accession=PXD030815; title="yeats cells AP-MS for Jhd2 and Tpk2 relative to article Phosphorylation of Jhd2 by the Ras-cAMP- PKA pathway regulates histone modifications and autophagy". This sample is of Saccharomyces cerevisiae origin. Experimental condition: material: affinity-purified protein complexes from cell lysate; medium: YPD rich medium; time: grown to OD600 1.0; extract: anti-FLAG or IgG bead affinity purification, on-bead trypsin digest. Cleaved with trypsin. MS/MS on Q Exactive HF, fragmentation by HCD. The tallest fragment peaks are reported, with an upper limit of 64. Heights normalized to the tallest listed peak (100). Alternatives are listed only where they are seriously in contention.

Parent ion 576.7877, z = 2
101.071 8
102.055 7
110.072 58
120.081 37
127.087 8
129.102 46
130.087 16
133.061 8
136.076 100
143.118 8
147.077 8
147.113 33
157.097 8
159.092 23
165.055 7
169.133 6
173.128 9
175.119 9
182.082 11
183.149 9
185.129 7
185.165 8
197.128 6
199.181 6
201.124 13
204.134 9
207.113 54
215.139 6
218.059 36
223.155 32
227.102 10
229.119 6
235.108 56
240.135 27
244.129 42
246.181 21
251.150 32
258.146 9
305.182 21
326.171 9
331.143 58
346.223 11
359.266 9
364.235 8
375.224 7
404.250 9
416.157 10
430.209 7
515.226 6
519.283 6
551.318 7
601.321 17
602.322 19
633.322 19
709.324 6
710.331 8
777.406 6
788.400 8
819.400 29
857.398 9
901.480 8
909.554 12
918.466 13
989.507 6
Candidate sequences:
1. YAVWNDVTGK (confidence 99%)
Mods: none | Monoisotopic mass: 1151.5611 Da | Error: -0.2 ppm | Explained intensity: 44% | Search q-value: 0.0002 | Source protein: Ketol-acid reductoisomerase, mitochondrial (ILV5, P06168) | Precursor neutral mass: 1151.561 Da | Peptide ends: one end was not made by the enzyme
Ions assigned: 129.102 is y1-H2O, 130.087 is y1-NH3, 136.076 is immonium Y, 147.113 is y1, 159.092 is immonium W, 204.134 is y2, 207.113 is a2, 235.108 is b2, 240.135 is VTG-H2O internal, 258.146 is VTG internal, 305.182 is y3, 404.250 is y4, 416.157 is WND internal, 515.226 is VWND internal, 519.283 is y5, 633.322 is y6, 819.400 is y7, 918.466 is y8, 989.507 is y9